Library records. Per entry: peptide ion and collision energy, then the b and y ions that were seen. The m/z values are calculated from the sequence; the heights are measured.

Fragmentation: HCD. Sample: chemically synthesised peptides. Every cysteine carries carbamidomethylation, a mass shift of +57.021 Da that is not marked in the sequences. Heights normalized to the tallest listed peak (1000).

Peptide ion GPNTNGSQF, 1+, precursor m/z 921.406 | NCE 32
```text
  155.08(780) b2
  269.12(1000) b3
  294.14(917) y2
  370.17(926) b4
  484.22(845) b5
  541.24(571) b6
  552.24(300) y5
  628.27(722) b7
  653.29(387) y6
  756.33(397) b8
```

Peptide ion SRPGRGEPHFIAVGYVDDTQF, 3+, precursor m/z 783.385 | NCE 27
```text
  166.09(254) y1
  244.14(32) b2
  294.14(171) y2
  370.69(45) b7^2+
  395.19(65) y3
  487.75(85) b9^2+
  561.28(137) b10^2+
  617.83(347) b11^2+
  653.34(306) b12^2+
  702.88(571) b13^2+
  731.39(418) b14^2+
  740.38(46) b7
  812.92(786) b15^2+
  862.46(672) b16^2+
  919.97(523) b17^2+
  977.48(1000) b18^2+
  1028.01(509) b19^2+
  1092.04(270) b20^2+
```

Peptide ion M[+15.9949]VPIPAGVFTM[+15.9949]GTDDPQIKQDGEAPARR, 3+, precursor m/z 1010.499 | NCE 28
```text
  175.12(110) y1
  247.11(383) b2
  344.16(52) b3
  378.71(34) y7^2+
  457.25(115) b4
  733.40(653) y13^2+
  756.41(302) y7
  790.91(139) y14^2+
  871.44(37) y8
  927.46(100) y17^2+
  1000.98(157) y18^2+
  1051.50(138) y19^2+
  1125.03(199) y20^2+
  1174.57(48) y21^2+
  1203.08(125) y22^2+
  1238.60(53) y23^2+
  1287.12(1000) y24^2+
  1392.19(801) y26^2+
  1465.79(266) y13
  1580.81(37) y14
```

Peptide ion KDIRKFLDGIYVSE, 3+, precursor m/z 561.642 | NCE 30
```text
  148.06(559) y1
  235.09(1000) y2
  244.13(35) b2
  357.21(20) b3
  451.28(7) b7^2+
  508.80(26) b8^2+
  513.31(26) b4
  537.31(43) b9^2+
  593.85(399) b10^2+
  675.38(801) b11^2+
  724.92(848) b12^2+
  768.43(238) b13^2+
  788.48(16) b6
  901.56(20) b7
  1016.59(14) b8
  1186.69(30) b10
```

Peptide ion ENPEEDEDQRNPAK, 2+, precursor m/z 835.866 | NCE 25
```text
  147.11(23) y1
  244.09(16) b2
  315.20(126) y3
  429.25(20) y4
  470.19(21) b4
  585.35(22) y5
  601.28(61) y10^2+
  678.77(19) b11^2+
  713.41(209) y6
  714.32(1000) y12^2+
  762.81(111) b13^2+
  771.34(270) y13^2+
  828.43(56) y7
  957.47(117) y8
  958.33(76) b8
  1072.50(96) y9
  1201.54(49) y10
  1242.49(16) b10
  1356.53(86) b11
  1427.64(58) y12
```

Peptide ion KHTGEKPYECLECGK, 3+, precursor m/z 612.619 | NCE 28
```text
  147.11(31) y1
  204.13(62) y2
  266.16(196) b2
  341.19(17) b6^2+
  364.16(137) y3
  367.21(42) b3
  383.66(12) y6^2+
  389.71(26) b7^2+
  471.25(67) b8^2+
  493.21(59) y4
  535.77(54) b9^2+
  553.27(65) b5
  578.24(229) y9^2+
  606.29(72) y5
  615.78(34) b10^2+
  642.29(86) y10^2+
  672.32(35) b11^2+
  681.37(84) b6
  706.81(22) y11^2+
  735.32(237) y12^2+
  736.85(64) b12^2+
  766.32(138) y6
  785.85(1000) y13^2+
  816.86(24) b13^2+
  845.37(238) b14^2+
  854.38(733) y14^2+
  895.36(118) y7
  1058.43(67) y8
  1155.48(212) y9
  1469.64(19) y12
```

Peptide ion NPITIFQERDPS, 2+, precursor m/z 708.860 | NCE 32
```text
  106.05(7) y1
  203.10(128) y2
  212.10(158) b2
  318.13(23) y3
  325.19(406) b3
  426.23(115) b4
  439.70(20) y7^2+
  474.23(107) y4
  539.32(13) b5
  603.27(162) y5
  651.84(71) y11^2+
  686.39(11) b6
  731.33(261) y6
  878.40(958) y7
  991.48(493) y8
  1092.53(1000) y9
  1099.59(14) b9
  1205.62(138) y10
  1214.62(48) b10
  1302.67(9) y11
```

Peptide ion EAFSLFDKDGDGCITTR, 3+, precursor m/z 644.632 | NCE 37
```text
  175.12(273) y1
  201.09(381) b2
  276.17(143) y2
  348.16(25) b3
  377.21(540) y3
  435.19(20) b4
  490.30(367) y4
  561.76(364) y10^2+
  619.28(262) y11^2+
  650.33(161) y5
  692.81(269) y12^2+
  707.35(1000) y6
  749.35(95) y13^2+
  792.87(135) y14^2+
  822.38(167) y7
  866.40(51) y15^2+
  879.39(827) b16^2+
  879.40(827) y8
  994.43(933) y9
  1122.52(211) y10
  1237.55(208) y11
  1384.62(69) y12
```

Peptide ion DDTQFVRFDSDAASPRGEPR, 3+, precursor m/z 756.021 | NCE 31
```text
  175.12(74) y1
  231.06(29) b2
  272.17(1000) y2
  332.11(17) b3
  356.20(19) y6^2+
  399.71(9) y7^2+
  435.23(6) y8^2+
  458.24(14) y4
  460.17(15) b4
  470.75(422) y9^2+
  528.27(5) y10^2+
  562.75(3) b9^2+
  571.78(119) y11^2+
  607.24(15) b5
  629.29(13) y12^2+
  663.78(12) b11^2+
  699.30(6) b12^2+
  702.83(33) y13^2+
  706.30(6) b6
  711.39(3) y6
  862.41(10) b7
  904.91(12) b16^2+
  933.42(11) b17^2+
  997.95(411) b18^2+
  1009.47(5) b8
  1046.47(6) b19^2+
  1124.50(42) b9
  1211.53(9) b10
  1326.56(101) b11
  1397.60(5) b12
  1468.63(7) b13
  1555.67(5) b14
```

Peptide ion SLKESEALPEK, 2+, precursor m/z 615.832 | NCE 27
```text
  147.11(129) y1
  201.12(91) b2
  276.16(57) y2
  329.22(54) b3
  373.21(904) y3
  458.26(183) b4
  486.29(71) y4
  515.77(1000) y9^2+
  557.33(104) y5
  572.32(83) y10^2+
  674.34(42) b6
  686.37(71) y6
  745.37(80) b7
  773.40(344) y7
  858.46(283) b8
  902.45(562) y8
  955.51(19) b9
  1030.54(305) y9
  1084.55(53) b10
```

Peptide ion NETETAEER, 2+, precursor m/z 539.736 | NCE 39
```text
  175.12(533) y1
  244.09(312) b2
  304.16(479) y2
  433.20(67) y3
  504.24(132) y4
  605.29(701) y5
  734.33(427) y6
  835.38(1000) y7
```

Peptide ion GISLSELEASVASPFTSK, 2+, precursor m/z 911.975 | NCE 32
```text
  147.11(144) y1
  171.11(190) b2
  234.14(141) y2
  258.14(375) b3
  335.19(182) y3
  482.26(84) y4
  579.31(1000) y5
  587.30(129) b6
  666.35(579) y6
  737.38(527) y7
  836.45(307) y8
  923.48(546) y9
  994.52(691) y10
  1123.56(654) y11
  1236.65(551) y12
  1365.69(195) y13
  1452.72(427) y14
```

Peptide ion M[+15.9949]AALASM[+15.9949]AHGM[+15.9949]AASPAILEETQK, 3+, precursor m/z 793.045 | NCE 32
```text
  147.11(74) y1
  219.08(1000) b2
  275.17(79) y2
  290.12(674) b3
  376.22(198) y3
  403.20(112) b4
  474.24(32) b5
  505.26(157) y4
  514.78(59) y9^2+
  561.27(18) b6
  634.30(184) y5
  747.39(268) y6
  799.90(79) y15^2+
  835.41(41) y16^2+
  860.47(69) y7
  931.51(49) y8
  952.45(86) y18^2+
  973.42(39) b10
  987.97(137) y19^2+
  1028.56(265) y9
  1044.51(199) y20^2+
  1080.03(113) y21^2+
  1115.59(143) y10
  1186.63(54) y11
  1257.67(76) y12
  1461.73(79) y14
```

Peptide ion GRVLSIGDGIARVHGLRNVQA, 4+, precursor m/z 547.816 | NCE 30
```text
  218.11(16) y2
  257.16(42) b5^2+
  313.20(14) b3
  426.28(73) b4
  464.27(46) y13^3+
  497.28(50) y9^2+
  502.61(94) y14^3+
  513.31(681) b5
  521.62(228) y15^3+
  610.85(172) y11^2+
  626.40(197) b6
  657.72(72) b19^3+
  667.39(66) y12^2+
  683.42(141) b7
  695.90(232) y13^2+
  700.40(119) b20^3+
  700.41(119) y6
  753.42(352) y14^2+
  757.43(60) y7
  781.93(1000) y15^2+
  798.45(31) b8
  838.47(29) y16^2+
  855.47(41) b9
```